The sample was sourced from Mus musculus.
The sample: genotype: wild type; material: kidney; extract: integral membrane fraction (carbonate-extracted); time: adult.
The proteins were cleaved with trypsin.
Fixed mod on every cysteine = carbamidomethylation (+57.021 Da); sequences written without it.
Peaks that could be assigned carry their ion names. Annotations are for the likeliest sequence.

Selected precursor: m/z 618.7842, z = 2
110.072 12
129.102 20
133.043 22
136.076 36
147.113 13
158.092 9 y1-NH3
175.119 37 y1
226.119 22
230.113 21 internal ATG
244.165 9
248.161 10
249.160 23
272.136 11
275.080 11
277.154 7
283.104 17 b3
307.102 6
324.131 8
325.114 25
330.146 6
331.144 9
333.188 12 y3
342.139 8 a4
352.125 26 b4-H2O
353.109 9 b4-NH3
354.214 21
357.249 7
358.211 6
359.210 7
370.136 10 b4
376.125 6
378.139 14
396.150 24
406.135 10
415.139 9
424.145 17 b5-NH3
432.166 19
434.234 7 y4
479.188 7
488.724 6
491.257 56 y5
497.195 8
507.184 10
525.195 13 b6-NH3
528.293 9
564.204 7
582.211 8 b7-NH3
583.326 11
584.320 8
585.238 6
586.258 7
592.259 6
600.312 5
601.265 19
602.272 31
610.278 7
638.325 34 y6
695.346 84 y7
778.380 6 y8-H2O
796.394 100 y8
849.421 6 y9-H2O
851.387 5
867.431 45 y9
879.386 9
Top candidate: AD[Dehydrated]NSATGFGTGTR
Conf.: 0.85
Runners-up: none of these (0.15)
Mods: dehydration on D2 | Monoisotopic mass: 1235.5531 Da | Intensity explained: 50% | Bonds covered: 9 of 12 | Source protein: Aminopeptidase N (Anpep, P97449) | Protein's organism: Mus musculus | Neutral mass: 1235.554 Da | Order not fixed by the main ion series: A1-N3, G11-T12